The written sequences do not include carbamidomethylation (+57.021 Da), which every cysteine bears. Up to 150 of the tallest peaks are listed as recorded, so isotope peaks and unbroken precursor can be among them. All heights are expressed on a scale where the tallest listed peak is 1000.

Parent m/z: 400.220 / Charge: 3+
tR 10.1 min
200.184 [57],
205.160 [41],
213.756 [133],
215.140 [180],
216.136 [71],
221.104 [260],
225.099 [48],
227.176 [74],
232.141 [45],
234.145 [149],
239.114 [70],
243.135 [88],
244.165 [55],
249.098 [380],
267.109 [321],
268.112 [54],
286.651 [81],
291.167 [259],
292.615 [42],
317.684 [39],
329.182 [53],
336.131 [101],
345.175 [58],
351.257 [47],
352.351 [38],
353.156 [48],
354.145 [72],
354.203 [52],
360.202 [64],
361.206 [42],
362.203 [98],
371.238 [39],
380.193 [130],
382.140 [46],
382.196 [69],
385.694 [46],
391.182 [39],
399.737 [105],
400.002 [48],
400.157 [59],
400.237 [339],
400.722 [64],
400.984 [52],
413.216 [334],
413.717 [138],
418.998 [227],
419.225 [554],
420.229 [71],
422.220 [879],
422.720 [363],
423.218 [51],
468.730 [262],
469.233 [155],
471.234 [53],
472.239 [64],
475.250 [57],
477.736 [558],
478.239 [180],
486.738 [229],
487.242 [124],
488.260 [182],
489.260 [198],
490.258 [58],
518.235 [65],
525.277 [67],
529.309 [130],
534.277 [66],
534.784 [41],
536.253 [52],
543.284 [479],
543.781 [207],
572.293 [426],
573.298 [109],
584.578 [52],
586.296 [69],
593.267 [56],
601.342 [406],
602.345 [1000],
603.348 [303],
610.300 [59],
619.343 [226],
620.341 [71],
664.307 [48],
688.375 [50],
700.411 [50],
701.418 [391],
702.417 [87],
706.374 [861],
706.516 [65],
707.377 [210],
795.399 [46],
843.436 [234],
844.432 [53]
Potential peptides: {"LLEHSK[Lactyl]GAGSK": 0.75}
Peak assignments:
int. LE-CO 215.140
y2-H2O 216.136
int. HS 225.099
b2 227.176
y2 234.145
int. EH-CO 239.114
int. LE 243.135
int. EH-H2O 249.098
int. EH 267.109
int. EH iso1 268.112
y3 291.167
int. K[Lactyl]GA 329.182
y4-NH3 345.175
y4 362.203
int. LEH 380.193
y8-H2O^2 413.216
y8-H2O^2 iso1 413.717
y5 419.225
y5 iso1 420.229
y8^2 422.220
y8^2 iso1 422.720
y8^2 iso2 423.218
y9-H2O^2 477.736
y9-H2O^2 iso1 478.239
y9^2 486.738
y9^2 iso1 487.242
y10-H2O^2 534.277
y10^2 543.284
y10^2 iso1 543.781
y6 619.343
y6 iso1 620.341
y7 706.374
y7 iso1 707.377
y8 843.436
y8 iso1 844.432

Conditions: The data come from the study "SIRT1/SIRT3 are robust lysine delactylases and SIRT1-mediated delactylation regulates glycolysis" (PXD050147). Species sampled: Homo sapiens. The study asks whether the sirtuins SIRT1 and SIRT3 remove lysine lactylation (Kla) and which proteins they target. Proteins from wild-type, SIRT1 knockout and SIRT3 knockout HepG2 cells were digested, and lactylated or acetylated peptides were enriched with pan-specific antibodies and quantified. Sample conditions: strain: HepG2; material: cells; health: hepatoblastoma; genotype: SIRT1 knockout; extract: lysine lactylation peptide enrichment (pan anti-Kla). Digestion: trypsin. Note that the data were acquired on Q Exactive HF with HCD fragmentation.